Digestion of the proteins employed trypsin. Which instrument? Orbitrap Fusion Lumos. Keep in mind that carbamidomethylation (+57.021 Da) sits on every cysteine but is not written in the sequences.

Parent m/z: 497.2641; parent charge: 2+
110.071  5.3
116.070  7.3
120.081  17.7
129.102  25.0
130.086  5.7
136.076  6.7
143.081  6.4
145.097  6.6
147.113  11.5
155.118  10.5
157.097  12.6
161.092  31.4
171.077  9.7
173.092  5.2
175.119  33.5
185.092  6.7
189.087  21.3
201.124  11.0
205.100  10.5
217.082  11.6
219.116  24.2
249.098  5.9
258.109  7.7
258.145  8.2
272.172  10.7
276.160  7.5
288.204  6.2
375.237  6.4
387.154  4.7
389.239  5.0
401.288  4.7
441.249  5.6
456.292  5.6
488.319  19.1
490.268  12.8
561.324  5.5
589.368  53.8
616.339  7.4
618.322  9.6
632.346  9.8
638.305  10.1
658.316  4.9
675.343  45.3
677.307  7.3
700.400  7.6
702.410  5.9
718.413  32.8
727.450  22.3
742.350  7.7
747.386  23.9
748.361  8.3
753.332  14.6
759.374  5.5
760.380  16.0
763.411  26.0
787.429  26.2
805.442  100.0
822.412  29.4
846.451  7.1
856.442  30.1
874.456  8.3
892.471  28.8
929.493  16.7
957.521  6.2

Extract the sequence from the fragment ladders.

The neutral mass of the precursor (m/z 497.2641, 2+) is 992.514 Da.

y series from the C-terminal end, starting value H2O + H+ (19.018):
y1 175.119: +156.101 = R
y2 288.204: +113.085 = L/I
y3 401.288: +113.084 = L/I
y4 488.319: +87.031 = S
y5 589.368: +101.049 = T
y6 718.413: +129.045 = E
y7 805.442: +87.029 = S
y8 892.471: +87.029 = S
Beyond the last y ion, up to the whole peptide (MH+): 101.05 = T

The matched peptide reads TSSETSLIR and has a calculated mass of 992.514 Da. Caveat: nothing in these steps tells L from I.

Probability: 99%
Explained peaks: 161.09 -> a2+, 171.08 -> b2-H2O+, 175.12 -> y1+, 189.09 -> b2+, 201.12 -> internal SL, 217.08 -> internal SE, 258.11 -> b3-H2O+, 288.20 -> y2+, 387.15 -> b4-H2O+, 401.29 -> y3+, 488.32 -> y4+, 589.37 -> y5+, 700.40 -> y6-H2O+, 718.41 -> y6+, 787.43 -> y7-H2O+, 805.44 -> y7+, 874.46 -> y8-H2O+, 892.47 -> y8+
Looks chimeric with: ATFGQDVTR/2 at m/z 497.75, with 173.09 -> b2+, 375.24 -> y3+, 618.32 -> y5+, 675.34 -> y6+, 822.41 -> y7+